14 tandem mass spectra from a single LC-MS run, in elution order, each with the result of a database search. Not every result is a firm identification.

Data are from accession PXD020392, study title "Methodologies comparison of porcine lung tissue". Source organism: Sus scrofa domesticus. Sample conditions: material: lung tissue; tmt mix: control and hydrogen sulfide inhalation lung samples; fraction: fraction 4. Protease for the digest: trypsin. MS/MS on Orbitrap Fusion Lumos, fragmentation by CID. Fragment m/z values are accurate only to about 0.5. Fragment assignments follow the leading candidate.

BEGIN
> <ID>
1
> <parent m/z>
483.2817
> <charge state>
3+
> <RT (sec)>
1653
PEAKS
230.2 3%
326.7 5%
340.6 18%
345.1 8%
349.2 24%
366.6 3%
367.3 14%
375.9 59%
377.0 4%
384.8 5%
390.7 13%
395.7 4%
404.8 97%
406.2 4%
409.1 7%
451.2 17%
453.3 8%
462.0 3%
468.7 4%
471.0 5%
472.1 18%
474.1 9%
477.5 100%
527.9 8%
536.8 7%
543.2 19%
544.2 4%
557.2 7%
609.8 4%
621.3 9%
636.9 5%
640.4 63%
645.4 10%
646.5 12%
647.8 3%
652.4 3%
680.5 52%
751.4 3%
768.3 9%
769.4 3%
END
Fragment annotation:
404.8,b5 2+
640.4,y3
375.9,y1 or y4-H2O 2+
680.5,b4
543.2,b3
472.1,b2
340.6,b4 2+
768.3,y4
453.3,y5 2+
384.8,y4 2+
544.2,b3 13C
769.4,y4 13C
Top hit: [+229.1629]-ELAHQYTK[+229.1629]
Confidence in the match: very high, 99%
Runners-up: nothing close
Matched intensity: 54%

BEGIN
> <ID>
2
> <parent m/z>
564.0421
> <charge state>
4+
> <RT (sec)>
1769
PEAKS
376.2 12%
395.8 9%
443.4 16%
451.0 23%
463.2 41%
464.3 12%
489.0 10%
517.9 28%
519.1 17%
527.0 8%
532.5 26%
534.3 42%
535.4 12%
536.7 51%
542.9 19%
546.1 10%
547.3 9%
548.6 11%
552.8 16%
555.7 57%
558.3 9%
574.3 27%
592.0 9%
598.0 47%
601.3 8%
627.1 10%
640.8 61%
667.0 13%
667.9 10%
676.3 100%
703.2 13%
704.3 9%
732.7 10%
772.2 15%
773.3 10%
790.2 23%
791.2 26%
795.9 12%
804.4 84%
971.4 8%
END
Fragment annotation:
676.3,y10 2+
804.4,b12 2+
640.8,y9 2+
534.3,y3
463.2,y2
517.9,y12 3+
790.2,b5
703.2,b4
376.2,y1
535.4,y3 13C
464.3,y2 13C
Top hit: [+229.1629]-QTEDSLANEHDHLASK[+229.1629]
Confidence in the match: very high, 99%
Runners-up: nothing close
Matched intensity: 46%

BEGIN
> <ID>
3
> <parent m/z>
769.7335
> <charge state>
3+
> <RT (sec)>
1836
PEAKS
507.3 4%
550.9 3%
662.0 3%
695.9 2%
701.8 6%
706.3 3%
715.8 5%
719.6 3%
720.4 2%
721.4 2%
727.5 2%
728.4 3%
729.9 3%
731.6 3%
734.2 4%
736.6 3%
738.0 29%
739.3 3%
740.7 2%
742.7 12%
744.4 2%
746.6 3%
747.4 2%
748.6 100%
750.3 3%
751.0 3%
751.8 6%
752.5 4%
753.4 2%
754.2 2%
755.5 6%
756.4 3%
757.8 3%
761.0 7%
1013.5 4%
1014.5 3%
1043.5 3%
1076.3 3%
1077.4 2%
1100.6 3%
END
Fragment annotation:
1013.5,y7
1014.5,y7 13C
550.9,y8 2+
1100.6,y8
Top hit: [+229.1629]-M[+15.9949]EEEQTTLSPGETK[+229.1629]PR
Confidence in the match: low, 60%
Runners-up: nothing close

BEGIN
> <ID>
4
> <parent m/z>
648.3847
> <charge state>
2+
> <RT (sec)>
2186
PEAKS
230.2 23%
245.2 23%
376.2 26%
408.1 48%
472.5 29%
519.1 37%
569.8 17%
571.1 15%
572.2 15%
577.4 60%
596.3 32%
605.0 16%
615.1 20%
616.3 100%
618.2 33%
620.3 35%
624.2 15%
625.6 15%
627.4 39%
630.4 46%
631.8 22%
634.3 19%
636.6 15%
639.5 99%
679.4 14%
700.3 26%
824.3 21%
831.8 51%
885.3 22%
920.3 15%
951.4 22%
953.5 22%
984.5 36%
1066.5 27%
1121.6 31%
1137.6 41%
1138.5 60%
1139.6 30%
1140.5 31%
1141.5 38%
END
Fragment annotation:
639.5,precursor-H2O 2+
984.5,b7
1121.6,b8
953.5,y8
885.3,b6
824.3,y7
571.1,b3
Top hit: [+229.1629]-LEVSQVVHR
Confidence in the match: very high, 99%
Runners-up: nothing close
Matched intensity: 19%

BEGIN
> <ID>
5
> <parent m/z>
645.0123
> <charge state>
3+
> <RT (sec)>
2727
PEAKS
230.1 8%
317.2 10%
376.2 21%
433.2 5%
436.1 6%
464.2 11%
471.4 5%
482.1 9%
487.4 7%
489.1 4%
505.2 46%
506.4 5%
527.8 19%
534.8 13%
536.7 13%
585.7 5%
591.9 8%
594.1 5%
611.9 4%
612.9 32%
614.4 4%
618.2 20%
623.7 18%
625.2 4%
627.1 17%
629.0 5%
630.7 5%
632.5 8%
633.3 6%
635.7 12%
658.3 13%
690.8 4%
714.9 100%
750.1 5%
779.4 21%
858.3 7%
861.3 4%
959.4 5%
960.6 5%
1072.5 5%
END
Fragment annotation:
714.9,b10 2+
505.2,y2
376.2,y1
779.4,b11 2+ or y11-H2O 2+
618.2,y3
527.8,b7-H2O 2+
658.3,b9 2+
536.7,b7 2+
858.3,b5
1072.5,b7
506.4,y2 13C
959.4,b6
861.3,y5
Top hit: [+229.1629]-QENQETLDQLEK[+229.1629]
Confidence in the match: very high, 99%
Runners-up: nothing close
Matched intensity: 55%

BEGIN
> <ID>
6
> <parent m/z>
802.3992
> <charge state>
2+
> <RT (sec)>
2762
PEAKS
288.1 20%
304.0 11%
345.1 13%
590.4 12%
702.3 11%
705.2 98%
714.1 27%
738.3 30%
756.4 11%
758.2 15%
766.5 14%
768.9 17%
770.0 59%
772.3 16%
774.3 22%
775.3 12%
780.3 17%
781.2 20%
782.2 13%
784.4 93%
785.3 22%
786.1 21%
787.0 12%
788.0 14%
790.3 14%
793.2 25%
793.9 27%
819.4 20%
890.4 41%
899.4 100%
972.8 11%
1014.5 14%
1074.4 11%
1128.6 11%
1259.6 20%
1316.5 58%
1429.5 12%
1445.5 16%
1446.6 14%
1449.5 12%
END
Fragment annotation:
899.4,y8
705.2,b4
1316.5,b10
890.4,b6
793.2,precursor-H2O 2+
288.1,y2
1259.6,y11
819.4,b5
1014.5,y9
345.1,b1
590.4,b3
1429.5,b11
1128.6,y10
1074.4,b8
Top hit: [+229.1629]-DMNDNAPSIEIR
Confidence in the match: very high, 99%
Runners-up: nothing close
Matched intensity: 45%

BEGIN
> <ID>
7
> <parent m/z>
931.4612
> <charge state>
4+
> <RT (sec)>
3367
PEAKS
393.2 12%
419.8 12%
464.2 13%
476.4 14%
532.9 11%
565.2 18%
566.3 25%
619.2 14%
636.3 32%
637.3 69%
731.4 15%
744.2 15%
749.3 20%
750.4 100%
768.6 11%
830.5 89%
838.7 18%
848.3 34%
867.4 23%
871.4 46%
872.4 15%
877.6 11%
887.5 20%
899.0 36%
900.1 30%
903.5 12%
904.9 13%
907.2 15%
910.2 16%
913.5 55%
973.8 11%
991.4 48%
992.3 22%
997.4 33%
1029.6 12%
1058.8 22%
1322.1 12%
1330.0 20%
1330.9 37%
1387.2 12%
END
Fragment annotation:
830.5,y22 3+
1330.0,y24 2+ or b23-H2O 2+
838.7,b6
476.4,b7 2+
1029.6,y9-H2O or y18-H2O 2+
419.8,b6 2+
Top hit: [+229.1629]-NNPAIVIIGNNGQIQYDHQNDGANQALASC[+57.0215]QR
Confidence in the match: low, 60%
Runners-up: nothing close

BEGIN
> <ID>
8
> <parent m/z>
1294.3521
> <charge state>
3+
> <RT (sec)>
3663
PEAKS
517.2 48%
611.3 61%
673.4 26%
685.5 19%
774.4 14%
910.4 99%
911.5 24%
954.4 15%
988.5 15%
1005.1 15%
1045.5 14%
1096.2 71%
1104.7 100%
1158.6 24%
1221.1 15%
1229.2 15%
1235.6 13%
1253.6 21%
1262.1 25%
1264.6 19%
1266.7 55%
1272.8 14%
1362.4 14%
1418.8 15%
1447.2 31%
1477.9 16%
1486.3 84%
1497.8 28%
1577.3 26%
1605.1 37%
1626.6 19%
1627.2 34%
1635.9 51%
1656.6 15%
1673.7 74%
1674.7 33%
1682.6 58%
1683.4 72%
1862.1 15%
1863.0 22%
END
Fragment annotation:
1104.7,y19 2+
910.4,y9
1486.3,b25 2+
1673.7,b15
611.3,y6
1682.6,y31 2+
1635.9,b28 2+
517.2,b3
1605.1,y29 2+
1674.7,b15 13C
1447.2,y26 2+
1497.8,y27 2+
673.4,b5
1577.3,b27-H2O 2+
1158.6,b10
911.5,y9 13C
1418.8,y25 2+
988.5,b8
1005.1,y17 2+
1272.8,b11
1362.4,y24 2+
774.4,b6
1045.5,b9
Top hit: [+229.1629]-TADGVTLTGINQTGDQALQNK[+229.1629]PSSDLSVPGNPAR
Confidence in the match: high, 90%
Runners-up: nothing close
Matched intensity: 66%

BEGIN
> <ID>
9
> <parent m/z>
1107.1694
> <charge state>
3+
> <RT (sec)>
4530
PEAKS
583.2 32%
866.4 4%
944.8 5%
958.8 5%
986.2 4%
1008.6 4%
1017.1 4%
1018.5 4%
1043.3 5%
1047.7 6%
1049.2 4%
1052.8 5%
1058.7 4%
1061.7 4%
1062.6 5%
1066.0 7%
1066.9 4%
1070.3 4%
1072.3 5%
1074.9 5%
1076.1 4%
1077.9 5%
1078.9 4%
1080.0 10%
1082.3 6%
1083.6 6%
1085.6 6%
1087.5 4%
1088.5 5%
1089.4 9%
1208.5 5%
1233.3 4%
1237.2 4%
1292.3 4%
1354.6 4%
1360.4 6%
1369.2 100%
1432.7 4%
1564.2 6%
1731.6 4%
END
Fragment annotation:
1369.2,b23 2+
583.2,y5
1066.0,b18 2+
1564.2,b27-H2O 2+
866.4,b14 2+
1432.7,y12
1731.6,b14
1292.3,y22-H2O 2+
Top hit: [+42.0106]-GDFQDNEERLEENLGVQDYEDQAPPTIR
Confidence in the match: low, 60%
Runners-up: nothing close

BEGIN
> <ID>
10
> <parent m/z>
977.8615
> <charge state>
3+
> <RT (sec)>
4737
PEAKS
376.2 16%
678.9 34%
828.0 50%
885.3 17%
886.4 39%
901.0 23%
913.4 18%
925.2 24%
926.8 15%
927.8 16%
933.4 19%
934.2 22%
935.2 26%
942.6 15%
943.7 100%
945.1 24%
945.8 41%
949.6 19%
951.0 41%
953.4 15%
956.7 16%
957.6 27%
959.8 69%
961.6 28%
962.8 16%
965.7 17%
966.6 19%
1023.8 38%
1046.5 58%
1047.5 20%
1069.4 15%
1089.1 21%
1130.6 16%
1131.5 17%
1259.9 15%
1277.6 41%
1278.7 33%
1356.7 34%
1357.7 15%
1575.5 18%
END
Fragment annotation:
943.7,b16 2+
959.8,y6
1046.5,y7
828.0,y13 2+
1277.6,b10
886.4,b7
1023.8,y16 2+
678.9,b11-H2O 2+ or y10 2+
1356.7,y10
1047.5,y7 13C
1575.5,b13
1131.5,y18 2+
1130.6,b9
376.2,y1
1357.7,y10 13C
942.6,y6-NH3
Top hit: [+229.1629]-AVASLNTPFM[+15.9949]PSNPNVSPMEIIK[+229.1629]
Confidence in the match: high, 90%
Runners-up: nothing close
Matched intensity: 52%

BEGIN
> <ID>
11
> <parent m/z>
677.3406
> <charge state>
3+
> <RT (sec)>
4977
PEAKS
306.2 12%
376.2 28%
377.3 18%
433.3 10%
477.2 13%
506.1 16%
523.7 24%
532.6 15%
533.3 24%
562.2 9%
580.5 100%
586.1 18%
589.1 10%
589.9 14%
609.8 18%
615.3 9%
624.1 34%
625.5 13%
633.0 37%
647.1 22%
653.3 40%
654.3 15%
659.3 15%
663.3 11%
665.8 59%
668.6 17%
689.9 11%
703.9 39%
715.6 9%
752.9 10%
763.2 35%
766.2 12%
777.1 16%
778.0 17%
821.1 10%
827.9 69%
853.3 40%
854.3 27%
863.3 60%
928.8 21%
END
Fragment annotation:
580.5,b8-H2O 2+
827.9,b12 2+
863.3,b13 2+
653.3,y5
853.3,y7
633.0,b9 2+
763.2,b11 2+
854.3,y7 13C
523.7,b7-H2O 2+
928.8,b14 2+
506.1,y4
532.6,b7 2+
654.3,y5 13C
306.2,y2
766.2,y6
589.1,b8 2+ or y10-H2O 2+
Top hit: [+229.1629]-DPYTEQTISLFEAMR
Confidence in the match: very high, 99%
Runners-up: nothing close
Matched intensity: 55%

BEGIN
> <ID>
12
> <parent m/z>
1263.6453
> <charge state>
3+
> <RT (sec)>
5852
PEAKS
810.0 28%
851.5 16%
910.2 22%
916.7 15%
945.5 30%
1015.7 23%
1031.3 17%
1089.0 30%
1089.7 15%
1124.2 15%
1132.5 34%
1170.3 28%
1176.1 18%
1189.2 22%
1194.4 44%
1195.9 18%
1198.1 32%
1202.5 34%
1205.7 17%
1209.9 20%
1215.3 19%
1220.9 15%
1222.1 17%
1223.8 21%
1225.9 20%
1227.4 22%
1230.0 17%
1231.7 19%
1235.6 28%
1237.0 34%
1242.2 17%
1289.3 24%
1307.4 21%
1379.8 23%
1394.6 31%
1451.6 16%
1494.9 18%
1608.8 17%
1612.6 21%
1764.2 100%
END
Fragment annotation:
1194.4,y10
1132.5,b17 2+
1198.1,b18 2+
1394.6,y12
1089.0,b16 2+
945.5,b13 2+
810.0,b10 2+
1379.8,b21 2+
910.2,b12 2+
1189.2,b18-H2O 2+
1612.6,y14
1307.4,y11
1494.9,b23 2+
1608.8,b25 2+
1031.3,y9
Top hit: [+229.1629]-TEEK[+229.1629]PIFSLDTVASAESMSIYDDIDADVLR
Confidence in the match: high, 90%
Runners-up: nothing close
Matched intensity: 40%

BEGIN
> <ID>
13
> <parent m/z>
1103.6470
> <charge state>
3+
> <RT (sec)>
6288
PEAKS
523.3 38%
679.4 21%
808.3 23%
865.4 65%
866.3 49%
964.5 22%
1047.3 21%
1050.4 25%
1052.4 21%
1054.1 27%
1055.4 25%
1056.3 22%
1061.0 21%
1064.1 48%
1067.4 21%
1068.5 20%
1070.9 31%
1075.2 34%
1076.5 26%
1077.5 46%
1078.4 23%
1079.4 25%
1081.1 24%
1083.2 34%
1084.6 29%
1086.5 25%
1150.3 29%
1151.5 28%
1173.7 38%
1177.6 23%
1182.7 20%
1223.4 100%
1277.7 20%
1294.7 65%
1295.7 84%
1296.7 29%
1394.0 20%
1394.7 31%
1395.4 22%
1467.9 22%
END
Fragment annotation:
1294.7,b10
865.4,y6
1077.5,y8
1173.7,b21 2+ or y9-NH3
523.3,y2
808.3,y5
1078.4,y8 13C
964.5,y7
679.4,y4
1394.0,b26 2+
1277.7,b10-NH3
Top hit: [+229.1629]-VQVPQVTLSLPGAQVVGSELLVGEGVFK[+229.1629]
Confidence in the match: high, 90%
Runners-up: nothing close
Matched intensity: 29%

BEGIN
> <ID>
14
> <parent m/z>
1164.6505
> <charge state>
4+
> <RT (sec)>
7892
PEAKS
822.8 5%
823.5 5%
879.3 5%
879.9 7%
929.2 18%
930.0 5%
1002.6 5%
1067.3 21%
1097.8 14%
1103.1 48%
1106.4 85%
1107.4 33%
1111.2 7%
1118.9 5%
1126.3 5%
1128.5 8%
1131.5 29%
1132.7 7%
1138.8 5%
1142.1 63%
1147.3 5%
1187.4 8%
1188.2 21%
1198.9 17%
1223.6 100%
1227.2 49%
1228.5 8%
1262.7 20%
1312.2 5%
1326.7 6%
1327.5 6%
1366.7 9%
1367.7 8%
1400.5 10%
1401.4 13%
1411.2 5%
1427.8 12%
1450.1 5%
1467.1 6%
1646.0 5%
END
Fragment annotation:
1223.6,b20 2+
1106.4,y15 2+
1142.1,y16 2+
1227.2,y18 2+
1131.5,b18 2+
1067.3,b16 2+
929.2,b14 2+
1400.5,y21 2+
1366.7,y10
1187.4,b7 or b19 2+
1367.7,y10 13C
1326.7,y20 2+
1002.6,b15 2+
822.8,b12 2+
Top hit: [+229.1629]-DK[+229.1629]EADAVTLDAGLVFEAGLAPYNLK[+229.1629]PVVAEFYGQK[+229.1629]
Confidence in the match: high, 90%
Runners-up: nothing close
Matched intensity: 60%